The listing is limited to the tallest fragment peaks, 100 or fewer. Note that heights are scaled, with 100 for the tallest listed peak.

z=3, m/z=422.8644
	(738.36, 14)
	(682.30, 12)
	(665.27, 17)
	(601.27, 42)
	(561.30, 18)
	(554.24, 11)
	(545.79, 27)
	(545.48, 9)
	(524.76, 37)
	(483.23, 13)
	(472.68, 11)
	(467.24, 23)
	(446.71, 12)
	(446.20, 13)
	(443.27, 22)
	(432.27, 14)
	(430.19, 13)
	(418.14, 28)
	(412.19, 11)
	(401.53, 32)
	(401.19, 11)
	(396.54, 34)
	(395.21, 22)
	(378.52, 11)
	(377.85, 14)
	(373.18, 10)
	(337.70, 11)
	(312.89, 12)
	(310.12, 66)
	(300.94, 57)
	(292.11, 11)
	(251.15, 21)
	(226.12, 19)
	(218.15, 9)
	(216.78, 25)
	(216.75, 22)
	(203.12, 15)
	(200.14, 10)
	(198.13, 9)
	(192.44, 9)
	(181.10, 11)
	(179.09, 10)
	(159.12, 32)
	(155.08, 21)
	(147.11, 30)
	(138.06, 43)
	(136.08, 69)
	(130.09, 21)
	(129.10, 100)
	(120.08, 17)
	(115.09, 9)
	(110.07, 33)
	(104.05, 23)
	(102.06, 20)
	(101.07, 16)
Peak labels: 102.06 is immonium E | 104.05 is immonium M | 155.08 is b2-CH4SO | 337.70 is y5 2+ | 395.21 is y6 2+ | 401.53 is prec-CH4SO 3+ | 432.27 is y3 | 467.24 is y8 2+ | 524.76 is y9 2+ | 561.30 is y4
ID: AM[+15.9949]DSGDIEKER, probability 90%
Modified residues: oxidation on M2
Precursor mass error: +12.3 ppm
Explained intensity: 18%
Cleavages seen: 6 of 10
Protein's organism: Carnobacterium maltaromaticum

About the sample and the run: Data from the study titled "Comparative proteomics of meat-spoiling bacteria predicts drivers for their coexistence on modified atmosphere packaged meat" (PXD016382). Sample conditions: material: bacterial cells; medium: meat simulation medium; time: exponential growth phase. Digestion protease: trypsin. Instrument: Q Exactive HF-X, HCD.